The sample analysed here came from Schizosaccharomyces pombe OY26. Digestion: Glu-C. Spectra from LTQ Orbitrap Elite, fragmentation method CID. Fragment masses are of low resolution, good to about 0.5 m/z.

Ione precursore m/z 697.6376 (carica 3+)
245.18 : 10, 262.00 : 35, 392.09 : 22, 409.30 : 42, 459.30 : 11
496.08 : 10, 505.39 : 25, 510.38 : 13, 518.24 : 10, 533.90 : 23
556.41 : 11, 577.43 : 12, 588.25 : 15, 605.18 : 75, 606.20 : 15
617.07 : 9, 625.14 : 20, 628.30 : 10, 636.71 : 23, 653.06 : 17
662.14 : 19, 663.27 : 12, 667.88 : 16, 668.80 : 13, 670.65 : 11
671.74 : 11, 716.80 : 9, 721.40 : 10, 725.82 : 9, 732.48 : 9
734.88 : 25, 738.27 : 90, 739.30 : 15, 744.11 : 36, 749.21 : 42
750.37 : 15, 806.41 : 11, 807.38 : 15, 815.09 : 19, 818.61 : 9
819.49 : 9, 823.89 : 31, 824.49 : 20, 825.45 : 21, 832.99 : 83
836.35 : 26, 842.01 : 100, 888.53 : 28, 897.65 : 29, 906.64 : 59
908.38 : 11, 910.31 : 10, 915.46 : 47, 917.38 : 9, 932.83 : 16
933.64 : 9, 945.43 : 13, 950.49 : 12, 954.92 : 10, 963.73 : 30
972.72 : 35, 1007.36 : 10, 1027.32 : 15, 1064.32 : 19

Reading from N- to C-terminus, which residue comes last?
Residue: glutamate (E).

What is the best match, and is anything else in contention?
  AM[Oxidation]QYDLSTTGGNSGSPVFNE - 99%

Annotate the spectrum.
262.00 [y2] | 409.30 [y3] | 605.18 [y5] | 749.21 [y7] | 836.35 [y8] | 950.49 [y9] | 1007.36 [y10] | 1064.32 [y11] | 625.14 [b5] | 738.27 [b6] | 1027.32 [b9] | 628.30 [b12^2] | 744.11 [b15^2] | 842.01 [b17^2] | 915.46 [b18^2] | 972.72 [b19^2] | 392.09 [y3-NH3] | 588.25 [y5-NH3] | 734.88 [b15-H2O^2] | 832.99 [b17-H2O^2] | 606.20 [y5 13C] | 739.30 [b6 13C] | 750.37 [y7 13C]

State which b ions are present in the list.
b5, b6, b9, b12, b15, b17, b18 and b19.

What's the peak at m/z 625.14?
m/z 625.14 represents b5, namely the first 5 residues (AMQYD), charge 1+.

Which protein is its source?
Glutamyl endopeptidase (sspA, P0C1U8, Staphylococcus aureus), residues 225 to 244.

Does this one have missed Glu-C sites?
None present.